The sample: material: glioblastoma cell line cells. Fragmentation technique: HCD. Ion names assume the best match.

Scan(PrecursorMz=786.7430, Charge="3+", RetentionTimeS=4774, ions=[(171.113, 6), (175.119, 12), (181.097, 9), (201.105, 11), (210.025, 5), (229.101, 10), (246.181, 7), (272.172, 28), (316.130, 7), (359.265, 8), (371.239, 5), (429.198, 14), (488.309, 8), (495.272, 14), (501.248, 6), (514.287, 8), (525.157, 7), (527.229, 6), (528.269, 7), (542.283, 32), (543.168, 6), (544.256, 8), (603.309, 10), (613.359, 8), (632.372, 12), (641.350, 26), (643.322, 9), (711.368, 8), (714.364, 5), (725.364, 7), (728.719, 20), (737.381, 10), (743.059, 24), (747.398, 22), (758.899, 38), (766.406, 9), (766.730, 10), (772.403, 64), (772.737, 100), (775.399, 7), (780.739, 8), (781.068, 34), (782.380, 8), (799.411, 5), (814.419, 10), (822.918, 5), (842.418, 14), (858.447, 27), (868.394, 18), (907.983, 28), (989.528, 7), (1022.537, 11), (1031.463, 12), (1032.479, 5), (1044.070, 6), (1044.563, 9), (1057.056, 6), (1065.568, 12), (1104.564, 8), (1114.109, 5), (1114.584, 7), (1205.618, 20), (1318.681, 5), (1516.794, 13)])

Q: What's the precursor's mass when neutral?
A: 2357.207 Da. Working: subtract the proton mass 1.00728 from the m/z, then multiply by 3.

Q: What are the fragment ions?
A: y1 (175.119); y6 (632.372); y7 (747.398); y9 (989.528); y9++ (495.272); y10 (1104.564); y11 (1205.618); y11++ (603.309); y12 (1318.681); y14 (1516.794); y14++ (758.899); y16++ (858.447); y17++ (907.983); y21+++ (728.719); b5 (544.256); b6 (643.322); b7 (714.364); b8 (842.418); y15-NH3++ (814.419); b5-NH3 (527.229); precursor-H2O+++ (780.739); precursor-NH3+++ (781.068); internal PTITD (528.269)

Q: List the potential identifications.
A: [Carbamyl]-MPSGKVAQPTITDNKDGTVTVR (prob. 95%)